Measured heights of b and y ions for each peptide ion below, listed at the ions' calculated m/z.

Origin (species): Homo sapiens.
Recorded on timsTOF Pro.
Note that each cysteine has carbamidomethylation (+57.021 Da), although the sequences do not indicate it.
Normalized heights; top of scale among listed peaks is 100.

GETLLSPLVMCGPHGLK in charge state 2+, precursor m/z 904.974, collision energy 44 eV
* 288.119|36 b3
* 401.203|26 b4
* 514.287|29 b5
* 551.330|54 y5
* 601.319|25 b6
* 608.352|24 y6
* 768.382|3 y7
* 811.456|38 b8
* 899.423|23 y8
* 910.524|32 b9
* 998.491|26 y9
* 1111.575|22 y10
* 1208.628|38 y11
* 1295.660|100 y12
* 1355.670|40 b13
* 1408.744|19 y13

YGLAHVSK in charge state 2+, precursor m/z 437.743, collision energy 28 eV
* 221.092|6 b2
* 234.145|100 y2
* 333.213|63 y3
* 334.176|51 b3
* 470.272|53 y4
* 541.309|36 y5
* 641.341|27 b6
* 654.393|80 y6
* 711.415|68 y7
* 728.373|78 b7

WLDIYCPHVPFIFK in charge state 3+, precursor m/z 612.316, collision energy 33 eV
* 407.265|47 y3
* 444.261|77 y7^2
* 492.787|80 y8^2
* 651.386|63 y5
* 710.876|100 y11^2
* 750.455|43 y6
* 984.567|75 y8
* 1144.597|50 y9

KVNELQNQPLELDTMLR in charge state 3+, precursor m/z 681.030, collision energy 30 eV
* 318.163|5 y5^2
* 471.256|32 b4
* 477.754|73 b8^2
* 520.291|24 y4
* 544.294|71 y9^2
* 582.822|75 b10^2
* 584.340|63 b5
* 635.318|25 y5
* 647.344|100 b11^2
* 712.399|58 b6
* 748.402|58 y6
* 826.442|35 b7
* 877.443|53 b15^2
* 877.445|31 y7
* 954.500|53 b8
* 990.529|24 y8
* 1087.582|63 y9